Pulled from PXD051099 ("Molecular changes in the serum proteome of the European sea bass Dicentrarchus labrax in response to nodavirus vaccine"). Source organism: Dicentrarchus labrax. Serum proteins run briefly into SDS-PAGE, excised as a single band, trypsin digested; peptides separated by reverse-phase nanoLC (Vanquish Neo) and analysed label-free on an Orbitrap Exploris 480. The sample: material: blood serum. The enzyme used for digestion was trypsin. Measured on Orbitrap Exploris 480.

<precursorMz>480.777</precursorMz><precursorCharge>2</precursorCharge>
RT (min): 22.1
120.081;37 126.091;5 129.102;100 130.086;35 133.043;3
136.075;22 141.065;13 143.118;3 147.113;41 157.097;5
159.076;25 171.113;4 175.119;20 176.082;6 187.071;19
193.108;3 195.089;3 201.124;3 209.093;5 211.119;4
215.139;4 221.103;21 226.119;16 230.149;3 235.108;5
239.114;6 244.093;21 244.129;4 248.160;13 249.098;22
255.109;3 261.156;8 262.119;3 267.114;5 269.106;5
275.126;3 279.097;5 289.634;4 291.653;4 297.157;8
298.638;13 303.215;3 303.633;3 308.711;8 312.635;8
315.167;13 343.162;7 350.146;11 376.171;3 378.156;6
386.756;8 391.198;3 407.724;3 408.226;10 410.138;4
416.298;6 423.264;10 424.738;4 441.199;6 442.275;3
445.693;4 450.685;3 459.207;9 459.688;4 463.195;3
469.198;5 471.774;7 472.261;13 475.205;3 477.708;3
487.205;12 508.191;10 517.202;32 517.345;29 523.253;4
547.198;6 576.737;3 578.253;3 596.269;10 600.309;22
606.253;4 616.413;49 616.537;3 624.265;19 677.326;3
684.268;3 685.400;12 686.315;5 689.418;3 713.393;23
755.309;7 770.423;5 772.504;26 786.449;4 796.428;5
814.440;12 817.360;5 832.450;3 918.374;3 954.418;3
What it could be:
1. DRISQLTK | confident, 98%
Mods: none
Elemental formula: C40H73N13O14
Calculated mass: 959.5400 Da
Cleavages seen: 5 of 7
Source protein: Fibrinogen beta chain (fgb, A0A8C4DSN1)
Neutral mass: 959.539 Da
Cleavage: one end was not made by the enzyme
Residues whose order the peaks leave open: I3-Q5
Assigned peaks: y1-H2O+ = 129.10 | y1-NH3+ = 130.09 | y1+ = 147.11 | y2-H2O+ = 230.15 | y2+ = 248.16 | b2-NH3+ = 255.11 | b5-H2O++ = 291.65 | b7++ = 407.72 | y7++ = 423.26 | parent-H2O++ = 471.77 | parent-NH3++ = 472.26 | b5+ = 600.31 | a6+ = 685.40 | y6+ = 689.42 | b6+ = 713.39 | a7+ = 786.45 | b7-H2O+ = 796.43 | b7+ = 814.44